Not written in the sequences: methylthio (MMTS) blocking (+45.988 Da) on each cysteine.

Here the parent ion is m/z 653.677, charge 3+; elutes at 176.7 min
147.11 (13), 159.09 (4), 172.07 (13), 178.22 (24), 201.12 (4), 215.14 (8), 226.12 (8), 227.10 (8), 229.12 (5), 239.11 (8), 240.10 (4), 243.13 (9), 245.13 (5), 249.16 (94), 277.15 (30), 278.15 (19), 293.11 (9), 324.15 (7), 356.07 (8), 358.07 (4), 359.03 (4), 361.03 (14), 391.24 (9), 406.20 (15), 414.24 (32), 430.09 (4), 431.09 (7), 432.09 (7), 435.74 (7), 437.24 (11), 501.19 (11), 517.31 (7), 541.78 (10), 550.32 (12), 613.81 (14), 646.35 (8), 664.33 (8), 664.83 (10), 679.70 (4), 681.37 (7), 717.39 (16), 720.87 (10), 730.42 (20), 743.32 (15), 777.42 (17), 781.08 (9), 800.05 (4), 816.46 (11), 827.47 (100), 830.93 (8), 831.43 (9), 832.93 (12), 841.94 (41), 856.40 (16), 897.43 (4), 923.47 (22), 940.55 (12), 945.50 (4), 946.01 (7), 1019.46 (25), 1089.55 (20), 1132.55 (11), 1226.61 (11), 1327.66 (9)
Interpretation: LYELLTHCIPPEIIMK [99%]
PTMs: only the fixed ones
Elemental formula: C90H147N19O23S3
Backbone bonds with an ion: 13 of 15
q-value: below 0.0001
Observed mass: 1958.009 Da
Order not fixed by the main ion series: P11-I13
Fragment assignments:
y1: 147.11
y2: 278.15
y3: 391.24
y6: 730.42
y7: 827.47
y7^2: 414.24
y8: 940.55
y9: 1089.55
y10: 1226.61
y10^2: 613.81
y11: 1327.66
y11^2: 664.33
y12^2: 720.87
y13^2: 777.42
y14^2: 841.94
y15^2: 923.47
b2: 277.15
b3: 406.20
b7^2: 435.74
b9: 1132.55
y14-18^2: 832.93
a2: 249.16
LT internal: 215.14
PE internal: 227.10
TH internal: 239.11
EL internal: 243.13
IM internal: 245.13
YE internal: 293.11
PPE internal: 324.15
IPPE internal: 437.24
LTHC internal: 501.19
PPEII internal: 550.32
PPEIIM internal: 681.37
y11^2 isotope: 664.83

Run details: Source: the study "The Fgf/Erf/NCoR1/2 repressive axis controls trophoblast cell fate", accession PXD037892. Sampled organism(s): Mus musculus. The sample: strain: TSGFP trophoblast stem cell line; material: trophoblast stem cells; genotype: Tbl1x-3xFlag overexpression; treatment: PD0325901; dose: 3 µM; extract: anti-FLAG co-immunoprecipitation of nuclear extract, on-bead digest; method: Orbitrap Fusion Lumos. Cleaved with trypsin. The fragmentation method was HCD.